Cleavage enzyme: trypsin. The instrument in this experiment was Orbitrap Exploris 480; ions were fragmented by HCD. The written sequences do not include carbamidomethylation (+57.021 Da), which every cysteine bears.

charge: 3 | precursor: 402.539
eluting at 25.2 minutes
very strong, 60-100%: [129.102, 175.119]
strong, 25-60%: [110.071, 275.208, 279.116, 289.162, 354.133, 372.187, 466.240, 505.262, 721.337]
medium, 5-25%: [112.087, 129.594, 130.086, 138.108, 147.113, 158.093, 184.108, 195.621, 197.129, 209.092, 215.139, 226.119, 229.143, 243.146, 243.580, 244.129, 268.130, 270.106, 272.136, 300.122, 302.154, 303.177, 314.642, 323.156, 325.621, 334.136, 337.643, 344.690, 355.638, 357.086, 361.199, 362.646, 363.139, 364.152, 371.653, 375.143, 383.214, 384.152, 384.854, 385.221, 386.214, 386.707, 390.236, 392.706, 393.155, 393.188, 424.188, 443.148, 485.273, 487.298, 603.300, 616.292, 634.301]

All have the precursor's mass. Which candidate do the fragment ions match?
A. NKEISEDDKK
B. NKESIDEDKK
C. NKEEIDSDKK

Option A.

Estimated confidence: 99%
Assigned peaks:
129.102 → y1-H2O
129.594 → y2-NH3 2+
130.086 → y1-NH3
138.108 → y2 2+
147.113 → y1
195.621 → y3 2+
226.119 → b2-NH3
243.146 → b2
244.129 → y4-H2O 2+
275.208 → y2
372.187 → b3
390.236 → y3
485.273 → b4
505.262 → y4
603.300 → precursor 2+
616.292 → y5-H2O
634.301 → y5
721.337 → y6